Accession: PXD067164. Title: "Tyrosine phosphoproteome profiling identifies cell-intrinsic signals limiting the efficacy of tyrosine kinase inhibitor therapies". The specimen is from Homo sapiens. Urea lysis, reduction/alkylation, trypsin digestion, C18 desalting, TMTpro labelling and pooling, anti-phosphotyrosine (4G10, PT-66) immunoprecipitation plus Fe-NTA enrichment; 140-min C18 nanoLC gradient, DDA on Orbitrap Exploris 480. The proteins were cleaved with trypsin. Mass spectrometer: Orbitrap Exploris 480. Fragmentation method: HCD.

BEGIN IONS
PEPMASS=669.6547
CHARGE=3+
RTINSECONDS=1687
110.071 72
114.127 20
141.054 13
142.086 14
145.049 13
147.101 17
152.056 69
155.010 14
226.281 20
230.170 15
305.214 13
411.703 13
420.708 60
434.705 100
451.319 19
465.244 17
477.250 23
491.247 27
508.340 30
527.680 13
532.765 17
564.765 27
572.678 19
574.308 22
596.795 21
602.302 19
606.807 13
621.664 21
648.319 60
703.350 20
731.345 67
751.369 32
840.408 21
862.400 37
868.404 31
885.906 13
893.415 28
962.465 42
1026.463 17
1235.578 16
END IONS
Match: (+304.21)-C(+57.02)HEHLM(+15.99)QY(+79.97)GK(+304.21)
Confidence in the match: confident, 99%
Intensity explained: 60%; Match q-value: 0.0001; Taxon: Homo sapiens; Stretches of unproven order: none
Annotated peaks: {"b4++": 434.705, "H immonium": 110.071, "b3": 731.345, "p-CH4SO+++": 648.319, "y5-CH4SO": 962.465, "y4-NH3": 862.400, "y3": 751.369, "b4": 868.404, "y2": 508.340, "b5++": 491.247, "b6++": 564.765, "a2": 574.308, "a4": 840.408, "a3": 703.350, "y1": 451.319, "b2": 602.302, "b1": 465.244, "y5": 1026.463, "intact tag": 305.214}